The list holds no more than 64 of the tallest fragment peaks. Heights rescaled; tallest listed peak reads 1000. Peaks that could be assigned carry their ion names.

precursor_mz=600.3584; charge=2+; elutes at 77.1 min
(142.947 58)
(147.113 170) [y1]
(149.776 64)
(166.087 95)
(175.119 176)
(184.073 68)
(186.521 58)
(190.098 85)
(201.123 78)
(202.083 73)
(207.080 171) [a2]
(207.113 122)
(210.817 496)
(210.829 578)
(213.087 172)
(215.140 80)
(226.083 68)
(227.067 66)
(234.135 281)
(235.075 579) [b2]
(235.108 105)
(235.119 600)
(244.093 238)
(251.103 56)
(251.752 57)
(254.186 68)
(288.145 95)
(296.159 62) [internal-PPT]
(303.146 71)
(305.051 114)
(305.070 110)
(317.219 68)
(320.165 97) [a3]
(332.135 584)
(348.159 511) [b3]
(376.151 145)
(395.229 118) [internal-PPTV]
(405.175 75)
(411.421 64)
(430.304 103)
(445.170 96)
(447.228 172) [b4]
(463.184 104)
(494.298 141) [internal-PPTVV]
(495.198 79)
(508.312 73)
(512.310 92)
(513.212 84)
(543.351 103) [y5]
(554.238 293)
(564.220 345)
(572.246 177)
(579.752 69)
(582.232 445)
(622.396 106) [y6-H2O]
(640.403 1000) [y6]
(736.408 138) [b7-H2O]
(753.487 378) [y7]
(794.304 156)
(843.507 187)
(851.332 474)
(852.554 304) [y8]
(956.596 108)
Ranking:
* M[+15.9949]SLVLPPTVVK, probability 99%
Modifications: oxidation on M1
Elemental formula: C55H98N12O15S
Calculated mass: 1198.6995 Da
Matched intensity: 34%
Cleavages seen: 6 of 10
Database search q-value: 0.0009
Measured neutral mass: 1198.702 Da
Order not fixed by the main ion series: M1-S2, P7-V10

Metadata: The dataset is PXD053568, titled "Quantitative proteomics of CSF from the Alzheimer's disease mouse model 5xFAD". Species of origin: Mus musculus. Sample details: material: cerebrospinal fluid. The protease here was trypsin. Fragmentation: HCD; instrument: Q Exactive HF.